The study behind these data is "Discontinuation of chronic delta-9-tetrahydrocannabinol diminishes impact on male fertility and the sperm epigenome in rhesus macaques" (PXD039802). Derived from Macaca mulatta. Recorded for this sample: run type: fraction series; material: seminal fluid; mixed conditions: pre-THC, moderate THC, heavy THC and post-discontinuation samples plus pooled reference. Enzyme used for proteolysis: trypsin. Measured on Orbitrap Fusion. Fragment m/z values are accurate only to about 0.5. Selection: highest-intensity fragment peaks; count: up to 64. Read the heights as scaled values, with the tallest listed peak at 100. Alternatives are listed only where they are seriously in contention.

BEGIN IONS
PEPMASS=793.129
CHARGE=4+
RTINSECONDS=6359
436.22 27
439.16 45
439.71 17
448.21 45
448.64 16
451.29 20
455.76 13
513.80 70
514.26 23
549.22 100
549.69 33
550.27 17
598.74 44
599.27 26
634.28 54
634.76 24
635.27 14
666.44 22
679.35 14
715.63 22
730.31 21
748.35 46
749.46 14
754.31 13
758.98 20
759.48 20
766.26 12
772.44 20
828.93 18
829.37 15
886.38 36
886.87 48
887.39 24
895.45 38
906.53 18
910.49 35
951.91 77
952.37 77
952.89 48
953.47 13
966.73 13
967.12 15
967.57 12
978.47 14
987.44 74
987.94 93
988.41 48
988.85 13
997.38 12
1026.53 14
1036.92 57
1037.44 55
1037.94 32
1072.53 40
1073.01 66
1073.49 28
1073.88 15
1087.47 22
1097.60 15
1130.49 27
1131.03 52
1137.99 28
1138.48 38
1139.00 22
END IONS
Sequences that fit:
#1 (tmtpro)-MPNTFMAVAMDLC(cam)DRDSPFGSIHPR, 99%
PTMs: a TMTpro tag on the N-terminus and carbamidomethylation on C13
Share of listed intensity explained: 34%
Bonds covered: 13 of 24
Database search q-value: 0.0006
Peak identities: 666.44 -> y6, 910.49 -> y8, 997.38 -> y9, 772.44 -> y13^2+, 828.93 -> y14^2+, 886.87 -> y15^2+, 952.37 -> y16^2+, 987.94 -> y17^2+, 1036.92 -> y18^2+, 1072.53 -> y19^2+, 715.63 -> y19^3+, 1138.48 -> y20^2+, 436.22 -> b1, 748.35 -> b4, 895.45 -> b5, 1026.53 -> b6, 1097.60 -> b7, 1087.47 -> b16^2+, 1130.49 -> b17^2+, 730.31 -> b4-18, 749.46 -> b4 isotope